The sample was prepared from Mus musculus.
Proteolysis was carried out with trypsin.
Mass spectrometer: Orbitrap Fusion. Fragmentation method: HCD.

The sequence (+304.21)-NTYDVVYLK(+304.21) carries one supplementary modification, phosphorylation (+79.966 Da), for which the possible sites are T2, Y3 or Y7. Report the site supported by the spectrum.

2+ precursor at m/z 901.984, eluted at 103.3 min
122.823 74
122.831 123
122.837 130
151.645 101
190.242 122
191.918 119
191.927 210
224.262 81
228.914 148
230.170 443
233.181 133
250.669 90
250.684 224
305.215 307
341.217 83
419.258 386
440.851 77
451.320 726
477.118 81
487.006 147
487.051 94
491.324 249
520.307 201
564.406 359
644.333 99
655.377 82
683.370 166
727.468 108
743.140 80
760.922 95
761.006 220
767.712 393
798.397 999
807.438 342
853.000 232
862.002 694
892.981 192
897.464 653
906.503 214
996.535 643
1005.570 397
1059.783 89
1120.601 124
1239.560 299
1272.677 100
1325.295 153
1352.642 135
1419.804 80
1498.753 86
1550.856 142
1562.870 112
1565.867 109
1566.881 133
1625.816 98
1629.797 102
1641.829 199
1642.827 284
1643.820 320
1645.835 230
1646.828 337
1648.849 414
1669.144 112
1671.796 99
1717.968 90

The ions b(4) at 798.397, b(5) at 897.464 and b(6) at 996.535 fit Y7 and not Y3. What is seen for b(4) at 798.397, b(5) at 897.464 and b(6) at 996.535 fits Y7 and does not fit T2. The site of modification is Y7; the peptide is (+304.21)-NTYDVVY(+79.97)LK(+304.21).

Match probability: 99%
Ion assignments:
- 798.397: b(4)
- 451.320: y(1)
- 897.464: b(5)
- 996.535: b(6)
- 1005.570: y(5)
- 419.258: b(1)
- 564.406: y(2)
- 807.438: y(3)
- 305.215: intact tag
- 1239.560: b(7)
- 853.000: parent-H3PO4++
- 906.503: y(4)
- 520.307: b(2)
- 892.981: parent-H2O++
- 683.370: b(3)
- 1352.642: b(8)
- 1120.601: y(6)
- 655.377: a(3)